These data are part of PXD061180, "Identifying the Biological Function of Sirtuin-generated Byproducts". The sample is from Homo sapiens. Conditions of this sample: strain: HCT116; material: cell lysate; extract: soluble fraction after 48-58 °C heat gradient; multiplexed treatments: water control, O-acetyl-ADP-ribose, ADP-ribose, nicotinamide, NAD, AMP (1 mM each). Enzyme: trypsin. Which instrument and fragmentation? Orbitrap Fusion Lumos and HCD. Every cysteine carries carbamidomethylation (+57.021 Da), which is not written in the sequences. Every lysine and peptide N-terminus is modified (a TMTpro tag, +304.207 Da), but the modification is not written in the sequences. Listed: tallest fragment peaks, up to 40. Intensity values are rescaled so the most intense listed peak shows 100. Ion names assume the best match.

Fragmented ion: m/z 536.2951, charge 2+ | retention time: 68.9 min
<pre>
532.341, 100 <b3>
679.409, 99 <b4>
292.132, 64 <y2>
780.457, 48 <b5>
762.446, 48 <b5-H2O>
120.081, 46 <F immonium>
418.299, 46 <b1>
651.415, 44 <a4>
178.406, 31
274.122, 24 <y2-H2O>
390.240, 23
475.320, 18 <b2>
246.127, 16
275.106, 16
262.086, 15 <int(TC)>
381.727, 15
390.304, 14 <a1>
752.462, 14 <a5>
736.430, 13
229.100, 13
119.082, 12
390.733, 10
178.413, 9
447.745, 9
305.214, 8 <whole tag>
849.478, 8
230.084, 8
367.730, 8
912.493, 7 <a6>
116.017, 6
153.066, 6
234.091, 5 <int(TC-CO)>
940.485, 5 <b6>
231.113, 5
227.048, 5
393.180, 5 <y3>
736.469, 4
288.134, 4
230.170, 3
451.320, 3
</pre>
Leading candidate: IGGFTCL (prob. 0.99)
Molecular formula: C42[13C]7H79N9[15N]2O13S
Error: +0.1 ppm
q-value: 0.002
Protein: Neurogenic locus notch homolog protein 2 (NOTCH2, Q04721)
Measured neutral mass: 1070.576 Da
Specificity: one end was not made by the enzyme
Residues the ladder does not order: none